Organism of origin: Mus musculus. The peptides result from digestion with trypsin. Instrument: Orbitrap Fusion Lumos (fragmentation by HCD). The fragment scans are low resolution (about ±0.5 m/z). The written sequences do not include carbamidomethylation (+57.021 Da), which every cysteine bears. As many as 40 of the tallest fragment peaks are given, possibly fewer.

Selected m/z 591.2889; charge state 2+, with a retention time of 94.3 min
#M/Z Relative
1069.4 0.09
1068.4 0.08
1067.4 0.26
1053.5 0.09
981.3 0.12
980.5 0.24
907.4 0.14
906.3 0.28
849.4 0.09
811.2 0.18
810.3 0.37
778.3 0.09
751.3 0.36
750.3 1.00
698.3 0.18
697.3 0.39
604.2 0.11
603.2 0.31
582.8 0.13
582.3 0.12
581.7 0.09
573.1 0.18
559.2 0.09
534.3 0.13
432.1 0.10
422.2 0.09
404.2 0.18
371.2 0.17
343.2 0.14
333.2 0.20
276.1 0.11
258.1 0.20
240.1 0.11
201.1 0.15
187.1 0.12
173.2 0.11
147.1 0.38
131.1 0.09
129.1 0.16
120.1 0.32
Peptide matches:
1) GAFGVFGDNAAR | 99%
Mass error: +0.6 ppm; Bonds covered: 5 of 11; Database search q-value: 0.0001; Protein: Nik-related protein kinase (Nrk, Q9R0G8); Position in protein: 1006-1017; Organism: Mus musculus; Order taken from the database: G1-A2, G7-R12
Peak annotations: 750.3: y7; 120.1: imm F; 603.2: y6; 906.3: y9; 333.2: b4; 258.1: b3-H2O; 404.2: a5; 129.1: b2; 907.4: y9 isotope; 582.3: precursor-H2O++; 604.2: y6 isotope; 276.1: b3; 432.1: b5; 849.4: y8; 1053.5: y10